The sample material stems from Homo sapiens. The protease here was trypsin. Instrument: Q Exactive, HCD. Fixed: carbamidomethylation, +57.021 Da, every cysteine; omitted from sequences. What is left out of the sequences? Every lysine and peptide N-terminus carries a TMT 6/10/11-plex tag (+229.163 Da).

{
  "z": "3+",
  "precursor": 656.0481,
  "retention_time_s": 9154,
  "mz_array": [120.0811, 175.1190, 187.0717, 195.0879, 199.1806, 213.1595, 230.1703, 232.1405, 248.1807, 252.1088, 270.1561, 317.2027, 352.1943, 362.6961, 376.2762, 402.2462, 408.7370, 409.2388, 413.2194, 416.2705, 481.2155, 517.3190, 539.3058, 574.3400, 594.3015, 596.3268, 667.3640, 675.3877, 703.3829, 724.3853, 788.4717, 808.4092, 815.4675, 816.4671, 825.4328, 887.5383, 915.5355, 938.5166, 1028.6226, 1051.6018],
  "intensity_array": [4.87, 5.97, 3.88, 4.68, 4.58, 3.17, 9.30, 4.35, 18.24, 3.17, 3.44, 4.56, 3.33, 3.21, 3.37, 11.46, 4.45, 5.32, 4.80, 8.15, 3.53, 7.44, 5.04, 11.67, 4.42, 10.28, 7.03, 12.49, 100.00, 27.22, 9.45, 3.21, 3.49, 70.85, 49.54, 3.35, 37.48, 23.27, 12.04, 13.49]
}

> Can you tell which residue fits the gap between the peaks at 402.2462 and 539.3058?
The interval measures 137.0596 and matches histidine (H), residue mass 137.0589.

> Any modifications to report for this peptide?
No reportable modification.

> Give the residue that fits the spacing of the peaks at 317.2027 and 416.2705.
The spacing comes out at 99.0678. That corresponds to valine (V), residue mass 99.0684.

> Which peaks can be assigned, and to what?
175.1190 is y1 | 187.0717 is int(GE) | 195.0879 is int(GH) | 213.1595 is int(IV) | 230.1703 is tag ion | 232.1405 is y2 | 252.1088 is int(GHG) | 270.1561 is y5^2 | 317.2027 is b1 | 362.6961 is y8^2 | 402.2462 is y4 | 413.2194 is y9^2 | 416.2705 is b2 | 517.3190 is b3 | 539.3058 is y5 | 574.3400 is b4 | 596.3268 is y6 | 667.3640 is y7 | 675.3877 is a5 | 703.3829 is b5 | 724.3853 is y8 | 788.4717 is a6 | 808.4092 is y9-NH3 | 816.4671 is b6 | 825.4328 is y9 | 887.5383 is a7 | 915.5355 is b7 | 938.5166 is y10 | 1028.6226 is b8 | 1051.6018 is y11

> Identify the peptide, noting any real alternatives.
SVTGEIVLITGAGHGIGR
Probability correct: 99%

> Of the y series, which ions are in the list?
y1, y2, y4, y5, y6, y7, y8, y9, y10 and y11.

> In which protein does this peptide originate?
Estradiol 17-beta-dehydrogenase 11 (HSD17B11, Q8NBQ5), residues 33 to 50.

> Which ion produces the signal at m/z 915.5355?
Identity of m/z 915.5355: b7 - the first 7 residues (SVTGEIV), charge 1+.